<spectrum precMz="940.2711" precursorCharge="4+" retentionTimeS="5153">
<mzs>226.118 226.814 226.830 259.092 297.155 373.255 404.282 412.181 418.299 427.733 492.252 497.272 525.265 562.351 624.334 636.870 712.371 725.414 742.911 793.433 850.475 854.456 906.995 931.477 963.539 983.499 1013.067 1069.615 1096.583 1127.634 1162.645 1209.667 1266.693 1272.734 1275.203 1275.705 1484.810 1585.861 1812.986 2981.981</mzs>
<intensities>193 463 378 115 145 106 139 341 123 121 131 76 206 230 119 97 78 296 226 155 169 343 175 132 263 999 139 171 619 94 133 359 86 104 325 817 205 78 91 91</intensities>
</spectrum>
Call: (+304.21)-VGTYEELIPQADLVINLTPDK(+304.21)QHSDVVR, confident, 99%
Modified residues: a TMTpro tag on the N-terminus and a TMTpro tag on K21
Formula: C155[13C]14H275N39[15N]4O52
Mass error: +0.1 ppm
Explained intensity: 82%
Backbone bonds with an ion: 17 of 27
Measured neutral mass: 3757.055 Da
Order not fixed by the main ion series: G2-T3, P9-Q10, A11-D12, N16-L17, P19-D20, K21-Q22, H23-D25, V26-R28
Peak assignments:
y3 373.255
y6 712.371
y8 1272.734
y8++ 636.870
y10 1484.810
y10++ 742.911
y11 1585.861
y11++ 793.433
y13 1812.986
y13++ 906.995
y14++ 963.539
y15++ 1013.067
y16++ 1069.615
y18++ 1162.645
y20++ 1275.203
y20+++ 850.475
b1 404.282
b3 562.351
b4 725.414
b5 854.456
b6 983.499
b7 1096.583
b8 1209.667
y20-NH3++ 1266.693
int(PQ) 226.118
int(EE) 259.092
int(PQA) 297.155
int(PQAD) 412.181
int(PQADL) 525.265
int(PQADLV) 624.334
y20++ iso1 1275.705

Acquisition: The digestion used trypsin. Instrument | Orbitrap Fusion Lumos.